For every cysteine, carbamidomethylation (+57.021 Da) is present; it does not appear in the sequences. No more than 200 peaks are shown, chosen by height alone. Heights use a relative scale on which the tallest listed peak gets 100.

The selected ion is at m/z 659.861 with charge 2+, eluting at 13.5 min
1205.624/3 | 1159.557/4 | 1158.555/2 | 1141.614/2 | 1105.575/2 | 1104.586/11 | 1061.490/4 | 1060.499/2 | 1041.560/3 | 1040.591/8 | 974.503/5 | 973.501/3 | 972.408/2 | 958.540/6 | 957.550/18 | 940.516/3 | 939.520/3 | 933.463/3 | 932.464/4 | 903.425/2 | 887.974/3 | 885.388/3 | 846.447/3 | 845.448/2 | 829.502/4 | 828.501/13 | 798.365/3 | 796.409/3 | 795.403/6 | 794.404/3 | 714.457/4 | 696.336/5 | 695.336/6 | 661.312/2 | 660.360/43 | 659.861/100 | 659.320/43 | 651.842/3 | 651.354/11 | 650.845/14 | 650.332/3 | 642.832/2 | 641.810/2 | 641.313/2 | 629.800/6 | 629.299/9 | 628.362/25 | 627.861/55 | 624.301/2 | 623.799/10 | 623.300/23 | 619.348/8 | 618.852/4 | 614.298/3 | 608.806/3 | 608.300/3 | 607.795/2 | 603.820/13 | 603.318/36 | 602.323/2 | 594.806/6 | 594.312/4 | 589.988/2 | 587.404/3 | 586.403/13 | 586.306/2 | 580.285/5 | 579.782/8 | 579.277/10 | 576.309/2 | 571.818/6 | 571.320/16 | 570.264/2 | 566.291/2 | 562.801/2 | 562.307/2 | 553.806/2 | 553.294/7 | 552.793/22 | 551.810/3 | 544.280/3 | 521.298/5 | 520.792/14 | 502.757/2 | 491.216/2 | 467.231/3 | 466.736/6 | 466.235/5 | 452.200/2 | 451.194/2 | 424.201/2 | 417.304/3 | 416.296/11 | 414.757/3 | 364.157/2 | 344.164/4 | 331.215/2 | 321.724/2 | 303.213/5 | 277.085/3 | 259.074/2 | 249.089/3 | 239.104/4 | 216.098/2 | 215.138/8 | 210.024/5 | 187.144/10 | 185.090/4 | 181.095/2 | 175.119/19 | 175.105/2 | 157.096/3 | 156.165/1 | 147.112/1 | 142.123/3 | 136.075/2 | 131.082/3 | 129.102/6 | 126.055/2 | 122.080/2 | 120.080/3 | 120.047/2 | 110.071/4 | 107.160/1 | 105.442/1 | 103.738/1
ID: ITM[+15.9949]ENQGILKR
Reliability: 0.99
Runners-up: none found
Share of listed intensity explained: 57%
Cleavages seen: 9 of 10
Protein match: Sperm axonemal maintenance protein CFAP97D1 (CFAP97D1, B2RV13)
Protein's organism: Homo sapiens
Neutral mass: 1317.707 Da
Residues whose order the peaks leave open: G7-I8
Identified fragments: 175.12 y1 | 303.21 y2 | 416.30 y3 | 586.40 y5 | 714.46 y6 | 828.50 y7 | 414.76 y7^2 | 957.55 y8 | 1104.59 y9 | 552.79 y9^2 | 1205.62 y10 | 603.32 y10^2 | 215.14 b2 | 491.22 b4 | 903.43 b8 | 940.52 y8-NH3 | 520.79 y9-CH4SO^2 | 544.28 y9-NH3^2 | 571.32 y10-CH4SO^2 | 594.31 y10-H2O^2 | 594.81 y10-NH3^2 | 344.16 b3-H2O | 187.14 a2 | 627.86 precursor-CH4SO^2 | 659.86 precursor^2 | 417.30 y3 iso1 | 521.30 y9-CH4SO^2 iso1 | 553.29 y9^2 iso1 | 571.82 y10-CH4SO^2 iso1 | 587.40 y5 iso1 | 603.82 y10^2 iso1 | 628.36 precursor-CH4SO^2 iso1 | 660.36 precursor^2 iso1 | 829.50 y7 iso1

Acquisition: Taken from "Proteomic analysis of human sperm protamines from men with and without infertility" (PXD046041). In terms of species, the sample is from Homo sapiens. Sample conditions: material: sperm; extract: acid-extracted protamines, gel bands of protamine 1 and 2. Proteins were proteolysed with trypsin. Which instrument? Orbitrap Fusion Lumos.